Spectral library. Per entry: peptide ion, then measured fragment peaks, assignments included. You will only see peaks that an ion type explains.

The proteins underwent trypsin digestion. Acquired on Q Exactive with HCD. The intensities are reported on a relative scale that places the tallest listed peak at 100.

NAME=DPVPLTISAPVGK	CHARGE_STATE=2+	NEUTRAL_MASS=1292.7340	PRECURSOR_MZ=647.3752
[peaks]
(129.103, 13) = y1-H2O
(147.112, 16) = y1
(185.092, 31) = a2
(204.135, 25) = y2
(213.086, 84) = b2
(284.160, 8) = a3
(294.144, 11) = b3-H2O
(294.181, 14) = PVP internal
(312.155, 41) = b3
(312.192, 16) = PLT internal
(400.254, 79) = y4
(407.265, 8) = PVPL internal
(471.294, 17) = y5
(482.794, 14) = y10-H2O++
(491.799, 12) = y10++
(558.323, 34) = y6
(671.408, 17) = y7
(772.454, 50) = y8
(885.537, 13) = y9
(982.592, 100) = y10
//
Estimated confidence: 0.99

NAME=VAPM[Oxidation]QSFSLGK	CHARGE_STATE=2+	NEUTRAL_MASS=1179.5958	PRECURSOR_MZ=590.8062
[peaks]
(120.081, 23) = imm F
(129.102, 56) = y1-H2O
(130.086, 33) = y1-NH3
(143.118, 30) = a2
(147.112, 56) = y1
(153.102, 16) = b2-H2O
(171.112, 100) = b2
(186.124, 9) = y2-H2O
(204.134, 33) = y2
(317.219, 8) = y3
(373.153, 15) = PM[Oxidation]Q internal
(404.247, 11) = y4
(473.752, 33) = y9-CH4SO++
(505.751, 93) = y9++
(638.348, 22) = y6
(749.389, 15) = y7-NH3
(766.409, 21) = y7
(849.450, 16) = y8-CH4SO
(913.439, 18) = y8
(1010.499, 8) = y9
//
Estimated confidence: 0.99